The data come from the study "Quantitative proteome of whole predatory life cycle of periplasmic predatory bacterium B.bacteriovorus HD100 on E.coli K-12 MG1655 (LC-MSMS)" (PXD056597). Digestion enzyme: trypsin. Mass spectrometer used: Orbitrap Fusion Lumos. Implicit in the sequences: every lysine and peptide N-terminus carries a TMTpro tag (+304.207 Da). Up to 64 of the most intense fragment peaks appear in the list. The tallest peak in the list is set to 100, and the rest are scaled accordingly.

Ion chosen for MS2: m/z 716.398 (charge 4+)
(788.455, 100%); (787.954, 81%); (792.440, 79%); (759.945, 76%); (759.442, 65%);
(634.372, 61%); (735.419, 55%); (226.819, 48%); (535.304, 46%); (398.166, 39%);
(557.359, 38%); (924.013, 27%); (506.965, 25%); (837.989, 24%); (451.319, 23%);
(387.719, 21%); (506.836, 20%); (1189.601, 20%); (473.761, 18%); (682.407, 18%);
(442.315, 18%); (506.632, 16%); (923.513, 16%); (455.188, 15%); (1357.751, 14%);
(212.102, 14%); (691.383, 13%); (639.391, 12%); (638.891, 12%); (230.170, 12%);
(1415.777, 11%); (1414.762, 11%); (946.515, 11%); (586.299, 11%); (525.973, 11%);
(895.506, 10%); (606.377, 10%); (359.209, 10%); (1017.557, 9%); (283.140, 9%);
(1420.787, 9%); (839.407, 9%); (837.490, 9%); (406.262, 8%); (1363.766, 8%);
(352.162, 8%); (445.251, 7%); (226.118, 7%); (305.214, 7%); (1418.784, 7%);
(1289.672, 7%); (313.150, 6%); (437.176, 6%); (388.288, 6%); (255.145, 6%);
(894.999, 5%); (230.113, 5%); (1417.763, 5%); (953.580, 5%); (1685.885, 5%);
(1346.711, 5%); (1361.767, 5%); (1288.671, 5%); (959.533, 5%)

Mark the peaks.
* 451.319 = y1 +K
* 442.315 = y2^2 +K
* 506.836 = y3^2 +E
* 557.359 = y4^2 +T
* 638.891 = y5^2 +Y
* 682.407 = y6^2 +S
* 759.442 = y8^2 +PG
* 506.632 = y8^3
* 787.954 = y9^2 +G
* 837.490 = y10^2 +V
* 894.999 = y11^2 +D
* 923.513 = y12^2 +G
* 406.262 = b1 +T
* 535.304 = b2 +E
* 634.372 = b3 +V
* 735.419 = b4 +T
* 792.440 = b5 +G
* 946.515 = b7 +PG
* 1017.557 = b8 +A
* 1189.601 = b10 +GD
* 1288.671 = b11 +V
* 606.377 = a3
* 212.102 = internal GPG
* 226.118 = internal PGA
* 283.140 = internal GPGA
* 313.150 = internal TGPG
* 398.166 = internal PGAGD
* 305.214 = tag ion
* 506.965 = y8^3 iso1
* 639.391 = y5^2 iso1
* 759.945 = y8^2 iso1
* 788.455 = y9^2 iso1
* 895.506 = y11^2 iso1
* 924.013 = y12^2 iso1
* 1289.672 = b11 iso1

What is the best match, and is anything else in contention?
TEVTGPGAGDVGPGSYTEKK [high]

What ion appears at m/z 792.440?
Ion b5 is the peak at m/z 792.440: the first 5 residues (TEVTG), charge 1+.

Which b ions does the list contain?
b1, b2, b3, b4, b5, b7, b8, b10 and b11.

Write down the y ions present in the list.
y1, y2, y3, y4, y5, y6, y8, y9, y10, y11 and y12.